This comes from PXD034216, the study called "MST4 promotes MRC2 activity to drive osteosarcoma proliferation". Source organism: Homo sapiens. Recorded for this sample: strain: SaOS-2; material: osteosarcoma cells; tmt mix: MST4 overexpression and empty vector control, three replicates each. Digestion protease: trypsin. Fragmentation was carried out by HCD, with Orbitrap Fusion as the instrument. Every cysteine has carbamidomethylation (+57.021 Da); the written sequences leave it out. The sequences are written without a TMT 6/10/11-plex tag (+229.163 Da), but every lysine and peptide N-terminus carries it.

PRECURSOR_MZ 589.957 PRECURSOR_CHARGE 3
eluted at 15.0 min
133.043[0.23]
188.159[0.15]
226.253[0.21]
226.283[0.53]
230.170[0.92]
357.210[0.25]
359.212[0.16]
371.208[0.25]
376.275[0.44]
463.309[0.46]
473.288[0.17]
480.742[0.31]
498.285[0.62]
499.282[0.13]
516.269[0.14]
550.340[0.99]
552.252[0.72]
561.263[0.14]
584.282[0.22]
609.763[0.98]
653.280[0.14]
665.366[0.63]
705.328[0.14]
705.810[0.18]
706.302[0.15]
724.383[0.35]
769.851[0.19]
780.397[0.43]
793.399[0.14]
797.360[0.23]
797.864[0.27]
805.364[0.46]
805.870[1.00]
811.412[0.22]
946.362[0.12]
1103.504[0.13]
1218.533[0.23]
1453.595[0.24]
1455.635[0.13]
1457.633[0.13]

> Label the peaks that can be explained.
133.043: immonium C(cam) | 230.170: tag ion | 359.212: b1 | 371.208: b4^2+ | 376.275: y1 | 463.309: y2 | 498.285: b2-NH3 | 550.340: y3 | 552.252: b7^2+ | 584.282: precursor-NH3^3+ | 609.763: b8^2+ | 653.280: b9^2+ | 665.366: y4 | 705.328: y10^2+ | 724.383: b4-NH3 | 780.397: y5 | 811.412: b5-NH3 | 1103.504: b7 | 1218.533: b8

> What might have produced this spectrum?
{"ERPESCDDSSK": "99%"}

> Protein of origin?
Neuron navigator 1 (NAV1, Q8NEY1), residues 503 to 513.

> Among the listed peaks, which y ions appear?
y1, y2, y3, y4, y5 and y10.

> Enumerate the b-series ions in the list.
b1, b4, b7, b8 and b9.

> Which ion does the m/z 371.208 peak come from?
Peak at m/z 371.208, assigned b4^2+: the first 4 residues (ERPE), charge 2+.